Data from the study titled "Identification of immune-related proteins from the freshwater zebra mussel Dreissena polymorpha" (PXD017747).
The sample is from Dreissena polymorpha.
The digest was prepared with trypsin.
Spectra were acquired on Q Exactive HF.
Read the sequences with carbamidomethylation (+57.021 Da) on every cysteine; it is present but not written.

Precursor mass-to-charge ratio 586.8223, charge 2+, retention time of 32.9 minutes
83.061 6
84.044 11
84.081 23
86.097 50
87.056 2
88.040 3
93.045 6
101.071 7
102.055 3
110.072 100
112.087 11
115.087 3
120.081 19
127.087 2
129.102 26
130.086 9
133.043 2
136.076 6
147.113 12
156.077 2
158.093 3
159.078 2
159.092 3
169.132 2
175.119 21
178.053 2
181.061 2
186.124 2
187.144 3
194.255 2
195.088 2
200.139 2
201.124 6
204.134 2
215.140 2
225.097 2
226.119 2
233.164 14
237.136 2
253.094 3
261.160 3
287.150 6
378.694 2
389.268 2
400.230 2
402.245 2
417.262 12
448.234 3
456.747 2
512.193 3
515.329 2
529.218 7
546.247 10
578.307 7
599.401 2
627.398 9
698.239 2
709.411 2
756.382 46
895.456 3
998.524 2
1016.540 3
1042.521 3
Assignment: IFRPLPCNR 90%
Intensity explained: 46%
Protein match: Cystatin domain-containing protein (DPMN_051147, A0A9D4CHD3)
Position in protein: 71-79
Taxon: Dreissena polymorpha
Residues whose order the peaks leave open: I1-F2, P4-L5, P6-N8
Peak annotations:
| m/z | ion |
|---|---|
| 86.097 | immonium L/I |
| 87.056 | immonium N |
| 112.087 | immonium R-NH3 |
| 120.081 | immonium F |
| 133.043 | immonium C(cam) |
| 158.093 | y1-NH3 |
| 175.119 | y1 |
| 233.164 | a2 |
| 261.160 | b2 |
| 378.694 | y6^2 |
| 389.268 | a3 |
| 400.230 | b3-NH3 |
| 417.262 | b3 |
| 448.234 | y7-NH3^2 |
| 456.747 | y7^2 |
| 529.218 | y4-NH3 |
| 546.247 | y4 |
| 578.307 | p-NH3^2 |
| 599.401 | a5 |
| 627.398 | b5 |
| 756.382 | y6 |
| 895.456 | y7-NH3 |
| 998.524 | b8 |
| 1042.521 | y8-NH3 |